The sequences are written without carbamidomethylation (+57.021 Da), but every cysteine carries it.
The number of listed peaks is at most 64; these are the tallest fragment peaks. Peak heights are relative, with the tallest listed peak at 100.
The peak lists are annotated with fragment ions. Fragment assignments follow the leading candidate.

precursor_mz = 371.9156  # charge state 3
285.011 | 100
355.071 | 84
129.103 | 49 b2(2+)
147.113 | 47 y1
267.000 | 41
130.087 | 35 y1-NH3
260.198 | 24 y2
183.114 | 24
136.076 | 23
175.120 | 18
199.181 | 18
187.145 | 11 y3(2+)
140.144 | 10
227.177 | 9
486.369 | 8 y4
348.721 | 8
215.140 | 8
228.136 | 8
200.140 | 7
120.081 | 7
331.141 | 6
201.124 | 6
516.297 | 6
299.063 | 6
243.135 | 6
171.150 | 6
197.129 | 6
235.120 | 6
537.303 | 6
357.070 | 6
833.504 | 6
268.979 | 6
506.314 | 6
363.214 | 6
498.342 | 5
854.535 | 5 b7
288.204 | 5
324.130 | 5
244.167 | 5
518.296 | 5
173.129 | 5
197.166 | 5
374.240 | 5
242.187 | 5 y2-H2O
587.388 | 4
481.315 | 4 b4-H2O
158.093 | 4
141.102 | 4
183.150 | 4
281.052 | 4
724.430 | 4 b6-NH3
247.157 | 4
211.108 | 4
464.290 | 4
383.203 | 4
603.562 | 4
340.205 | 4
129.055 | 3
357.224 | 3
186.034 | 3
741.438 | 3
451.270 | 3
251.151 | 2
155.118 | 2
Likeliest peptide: KKLEELLIK, 0.99
Modified residues: none
Formula: C52H96N12O14
Calculated monoisotopic mass: 1112.7169 Da
Mass error: +7.2 ppm
Explained intensity: 26%
Cleavages seen: 5 of 8
Measured neutral mass: 1112.725 Da

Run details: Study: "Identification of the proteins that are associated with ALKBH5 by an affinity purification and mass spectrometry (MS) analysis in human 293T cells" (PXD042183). The biological source of the sample is Homo sapiens. Experimental condition: strain: HEK293T; material: nuclear extract; genotype: overexpression of HA-tagged ALKBH5; treatment: anti-HA affinity purification (bait HA-ALKBH5); medium: DMEM with 10% fetal bovine serum; extract: anti-HA immunoprecipitate, in-gel. Proteolysis: trypsin. MS instrument: Q Exactive | fragmentation: HCD.